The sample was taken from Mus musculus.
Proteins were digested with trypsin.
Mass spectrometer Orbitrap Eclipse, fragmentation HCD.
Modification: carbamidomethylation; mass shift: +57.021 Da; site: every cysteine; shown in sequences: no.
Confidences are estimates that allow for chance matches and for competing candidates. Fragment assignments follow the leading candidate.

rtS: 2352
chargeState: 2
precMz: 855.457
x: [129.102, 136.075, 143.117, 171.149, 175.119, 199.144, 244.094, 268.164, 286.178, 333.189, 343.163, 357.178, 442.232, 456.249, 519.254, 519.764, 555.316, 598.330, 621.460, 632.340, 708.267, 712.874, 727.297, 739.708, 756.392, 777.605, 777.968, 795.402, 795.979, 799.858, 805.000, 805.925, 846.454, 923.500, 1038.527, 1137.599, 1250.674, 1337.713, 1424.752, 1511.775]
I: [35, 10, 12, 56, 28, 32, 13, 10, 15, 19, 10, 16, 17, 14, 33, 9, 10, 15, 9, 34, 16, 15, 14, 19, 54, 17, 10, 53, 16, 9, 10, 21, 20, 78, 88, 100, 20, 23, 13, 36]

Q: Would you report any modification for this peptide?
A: No modifications to list.

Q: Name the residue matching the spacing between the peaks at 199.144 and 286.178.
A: The two peaks differ by 87.034; this matches serine (S), residue mass 87.032.

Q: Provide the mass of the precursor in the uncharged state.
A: 1708.899 Da, obtained as 2 × (m/z − 1.00728).

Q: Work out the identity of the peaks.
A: 175.119 [y1+ +R], 333.189 [y3+ +SA], 519.254 [y5+ +GE], 632.340 [y6+ +I], 795.402 [y7+ +Y], 923.500 [y8+ +K], 1038.527 [y9+ +D], 519.764 [y9++], 1137.599 [y10+ +V], 1250.674 [y11+ +I], 1337.713 [y12+ +S], 1424.752 [y13+ +S], 712.874 [y13++], 1511.775 [y14+ +S], 756.392 [y14++], 805.925 [y15++ +V], 199.144 [b2+ +VV], 286.178 [b3+ +S], 268.164 [b3-H2O+], 442.232 [b5-H2O+], 555.316 [b6-H2O+], 171.149 [a2+], 846.454 [precursor-H2O++], 136.075 [imm(Y)]

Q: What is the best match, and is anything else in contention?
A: {"VVSSSIVDKYIGESAR": "99%"}

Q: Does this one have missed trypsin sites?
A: 1 skipped, after K9.

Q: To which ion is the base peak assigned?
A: The ion y10+ gives the peak at m/z 1137.599; it corresponds to the last 10 residues (VDKYIGESAR), charge 1+.